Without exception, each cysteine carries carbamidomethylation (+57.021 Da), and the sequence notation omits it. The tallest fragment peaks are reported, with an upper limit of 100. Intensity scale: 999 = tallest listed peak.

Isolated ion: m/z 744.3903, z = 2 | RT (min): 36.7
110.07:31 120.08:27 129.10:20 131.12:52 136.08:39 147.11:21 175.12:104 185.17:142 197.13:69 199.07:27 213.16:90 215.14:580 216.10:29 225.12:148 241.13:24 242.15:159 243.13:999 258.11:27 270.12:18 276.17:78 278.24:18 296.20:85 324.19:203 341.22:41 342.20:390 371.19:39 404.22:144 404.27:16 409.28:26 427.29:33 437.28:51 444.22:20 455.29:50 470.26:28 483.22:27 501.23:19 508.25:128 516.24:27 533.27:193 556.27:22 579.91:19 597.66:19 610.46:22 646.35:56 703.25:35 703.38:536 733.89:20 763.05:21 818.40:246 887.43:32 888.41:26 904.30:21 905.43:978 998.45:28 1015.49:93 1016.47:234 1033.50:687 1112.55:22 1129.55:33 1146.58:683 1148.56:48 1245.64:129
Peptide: ELVLQSDGIEQTR [very strong]
Mods: none; Molecular formula: C62H106N18O24; Precursor mass error: +2.2 ppm; Protein: Uncharacterized protein (FUG_LOCUS562294, A0A4U9F5E6); Observed mass: 1486.766 Da
Ion assignments:
ion	m/z
y(1)	175.12
int LV-CO	185.17
int LV	213.16
a(2)	215.14
int QS	216.10
b(2)-H2O	225.12
int LQ	242.15
b(2)	243.13
int EQ	258.11
y(2)	276.17
b(3)-H2O	324.19
int VLQ	341.22
b(3)	342.20
int IEQ	371.19
y(3)	404.22
a(4)	427.29
b(4)-H2O	437.28
y(8)-H2O^2	444.22
b(4)	455.29
y(9)-H2O^2	508.25
y(4)-NH3	516.24
y(4)	533.27
y(5)	646.35
y(6)	703.38
y(7)	818.40
y(8)-H2O	887.43
y(8)-NH3	888.41
y(8)	905.43
y(9)-H2O	1015.49
y(9)-NH3	1016.47
y(9)	1033.50
y(10)-NH3	1129.55
y(10)	1146.58
y(11)	1245.64

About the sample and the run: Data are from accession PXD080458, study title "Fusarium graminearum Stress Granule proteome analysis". The origin of the sample is Fusarium graminearum. The sample: extract: stress granule-enriched fraction. Protein cleavage by trypsin. Measured on Q Exactive.